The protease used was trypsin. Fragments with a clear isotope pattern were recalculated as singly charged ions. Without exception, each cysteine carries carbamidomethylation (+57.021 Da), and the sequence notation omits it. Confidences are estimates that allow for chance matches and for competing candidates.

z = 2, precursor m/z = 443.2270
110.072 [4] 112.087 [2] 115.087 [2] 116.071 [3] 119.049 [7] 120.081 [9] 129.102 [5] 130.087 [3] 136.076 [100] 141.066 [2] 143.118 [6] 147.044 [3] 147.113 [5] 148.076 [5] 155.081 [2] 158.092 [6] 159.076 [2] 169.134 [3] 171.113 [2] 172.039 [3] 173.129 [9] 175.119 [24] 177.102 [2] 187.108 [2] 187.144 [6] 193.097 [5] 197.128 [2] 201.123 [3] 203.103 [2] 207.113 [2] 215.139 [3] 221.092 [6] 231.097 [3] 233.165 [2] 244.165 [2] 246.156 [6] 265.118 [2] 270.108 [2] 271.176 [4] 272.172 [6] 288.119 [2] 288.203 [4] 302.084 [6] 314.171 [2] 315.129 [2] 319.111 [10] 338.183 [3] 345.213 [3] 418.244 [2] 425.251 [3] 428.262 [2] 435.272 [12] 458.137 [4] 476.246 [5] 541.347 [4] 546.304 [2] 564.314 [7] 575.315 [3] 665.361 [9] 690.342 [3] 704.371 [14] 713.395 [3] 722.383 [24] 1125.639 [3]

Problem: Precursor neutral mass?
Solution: Taking the proton mass 1.00728 off the m/z and then multiplying by 2 gives 884.439 Da.

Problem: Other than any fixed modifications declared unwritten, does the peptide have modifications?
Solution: No, there is none to report.

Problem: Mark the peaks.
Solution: y1 at 175.119 | y2 at 288.203 | y3 at 435.272 | y4 at 564.314 | y5 at 665.361 | y6 at 722.383 | b2 at 221.092 | y1-NH3 at 158.092 | y2-NH3 at 271.176 | y3-NH3 at 418.244 | y4-H2O at 546.304 | y6-H2O at 704.371 | a2 at 193.097 | internal GT-H2O at 141.066 | internal GT at 159.076 | internal TE-CO at 203.103 | internal TE at 231.097 | internal GTE-H2O at 270.108 | internal GTE at 288.119 | immonium R-NH3 at 112.087 | immonium F at 120.081 | immonium Y at 136.076

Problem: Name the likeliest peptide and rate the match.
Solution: YGTEFIR
ID confidence: 99%

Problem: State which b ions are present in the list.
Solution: b2.

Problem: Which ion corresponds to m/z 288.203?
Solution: m/z 288.203 is identified as y2, representing the last 2 residues (IR), charge 1+.

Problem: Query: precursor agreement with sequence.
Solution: The mass error is +0.3 ppm, as the calculated m/z is 443.2269.